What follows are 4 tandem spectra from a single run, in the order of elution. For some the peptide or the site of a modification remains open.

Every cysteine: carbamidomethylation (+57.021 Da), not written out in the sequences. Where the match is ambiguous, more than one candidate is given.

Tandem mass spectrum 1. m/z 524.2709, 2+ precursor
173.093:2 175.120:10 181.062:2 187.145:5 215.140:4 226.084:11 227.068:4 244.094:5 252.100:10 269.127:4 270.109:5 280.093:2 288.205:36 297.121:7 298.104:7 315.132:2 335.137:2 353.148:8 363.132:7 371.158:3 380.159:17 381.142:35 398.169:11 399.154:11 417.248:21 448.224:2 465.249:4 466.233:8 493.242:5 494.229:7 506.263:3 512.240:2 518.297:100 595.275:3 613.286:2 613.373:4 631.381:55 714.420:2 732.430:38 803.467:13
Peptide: ENATLTELR via the M+1 peak 70%; else EN[Deamidated]ATLTELR 20%
Measured neutral mass: 1046.527 Da (M+1 peak)
Labelled peaks, taking the likeliest candidate: 518.297 (y4), 631.381 (y5), 732.430 (y6), 288.205 (y2), 417.248 (y3), 803.467 (y7), 399.154 (b4-NH3), 226.084 (b2-H2O), 398.169 (b4-H2O), 175.120 (y1), 297.121 (b3-H2O), 298.104 (b3-NH3), 187.145 (int TL-CO), 244.094 (b2), 613.373 (y5-H2O), 227.068 (b2-NH3), 215.140 (int TL), 714.420 (y6-H2O), 613.286 (b6-NH3), 512.240 (b5-NH3), 315.132 (b3), 173.093 (int AT)

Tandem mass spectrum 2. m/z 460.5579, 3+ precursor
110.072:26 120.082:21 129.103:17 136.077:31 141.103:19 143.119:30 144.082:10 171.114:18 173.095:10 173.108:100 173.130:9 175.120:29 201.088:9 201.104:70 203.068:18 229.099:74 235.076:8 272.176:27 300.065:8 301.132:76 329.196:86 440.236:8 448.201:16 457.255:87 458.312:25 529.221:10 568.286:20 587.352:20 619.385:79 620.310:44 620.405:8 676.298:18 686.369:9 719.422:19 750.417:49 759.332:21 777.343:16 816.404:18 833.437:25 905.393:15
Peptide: [Acetyl]-FGYHFTQQGPR 99%
Modifications: acetylation on the N-terminus
Mass error: +7.3 ppm
Measured neutral mass: 1378.652 Da
Order not shown by the fragments: F1-H4, T6-Q7
Labelled peaks: 457.255 (y4), 329.196 (y3), 301.132 (int YH), 229.099 (b2-H2O), 136.077 (imm Y), 175.120 (y1), 272.176 (y2), 110.072 (imm H), 833.437 (y7), 120.082 (imm F), 568.286 (y5-NH3), 816.404 (y7-NH3), 676.298 (b5-H2O), 777.343 (b6-H2O), 448.201 (int YHF), 905.393 (b7-H2O), 529.221 (b4-H2O), 686.369 (y6), 440.236 (y4-NH3)

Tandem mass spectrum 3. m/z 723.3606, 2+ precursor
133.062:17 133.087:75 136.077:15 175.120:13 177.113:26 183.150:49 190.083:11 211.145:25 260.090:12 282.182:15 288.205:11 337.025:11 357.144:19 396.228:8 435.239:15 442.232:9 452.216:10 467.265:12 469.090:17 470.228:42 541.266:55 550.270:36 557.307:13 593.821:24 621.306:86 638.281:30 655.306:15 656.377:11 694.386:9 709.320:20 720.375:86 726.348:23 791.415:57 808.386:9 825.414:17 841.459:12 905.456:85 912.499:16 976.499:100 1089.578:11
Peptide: SGDPIANAVADM[Oxidation]LR 99%
Modifications: oxidation on M12
Mass error: +6.0 ppm
Measured neutral mass: 1444.707 Da
Order not shown by the fragments: S1-D3
Labelled peaks: 976.499 (y9), 621.306 (y5), 720.375 (y6), 905.456 (y8), 791.415 (y7), 541.266 (b6), 183.150 (int PI-CO), 470.228 (b5), 550.270 (y4), 638.281 (b7-NH3), 211.145 (int PI), 593.821 (y11^2+), 726.348 (b8), 709.320 (b8-NH3), 357.144 (b4), 825.414 (b9), 912.499 (y9-CH4SO), 435.239 (y3), 282.182 (int PIA), 655.306 (b7), 557.307 (y5-CH4SO), 175.120 (y1), 467.265 (int PIANA), 260.090 (b3), 841.459 (y8-CH4SO), 656.377 (y6-CH4SO), 288.205 (y2), 1089.578 (y10), 452.216 (b5-H2O), 442.232 (a5), 808.386 (b9-NH3), 396.228 (int PIAN)

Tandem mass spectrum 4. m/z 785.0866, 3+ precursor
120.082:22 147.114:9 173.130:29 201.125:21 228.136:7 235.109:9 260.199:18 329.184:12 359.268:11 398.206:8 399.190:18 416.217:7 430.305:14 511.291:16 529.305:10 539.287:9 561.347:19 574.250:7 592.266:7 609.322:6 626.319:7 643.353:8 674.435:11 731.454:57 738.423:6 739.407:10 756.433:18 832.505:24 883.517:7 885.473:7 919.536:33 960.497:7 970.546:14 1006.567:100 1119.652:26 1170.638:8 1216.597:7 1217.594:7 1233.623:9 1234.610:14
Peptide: SLQSLNIESN[Deamidated]FISSTGLMAVLK 98%
Modifications: deamidation on N10
Mass error: +5.6 ppm
Measured neutral mass: 2352.238 Da
Order not shown by the fragments: S1-L2, N6-I7, S9-F11
Labelled peaks: 1006.567 (y10), 731.454 (y7), 919.536 (y9), 173.130 (a2), 1119.652 (y11), 832.505 (y8), 120.082 (imm F), 201.125 (b2), 561.347 (y5), 756.433 (b7), 399.190 (b4-NH3), 260.199 (y2), 511.291 (b5-H2O), 430.305 (y4), 1234.610 (b11), 329.184 (b3), 674.435 (y6), 359.268 (y3), 529.305 (b5), 739.407 (b7-NH3), 147.114 (y1), 398.206 (b4-H2O), 885.473 (b8), 228.136 (int LN), 1217.594 (b11-H2O iso1), 1216.597 (b11-H2O), 416.217 (b4), 626.319 (b6-NH3), 738.423 (b7-H2O)

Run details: In terms of species, the sample is from Homo sapiens. Enzyme used for proteolysis: trypsin. Fragmentation was carried out by HCD.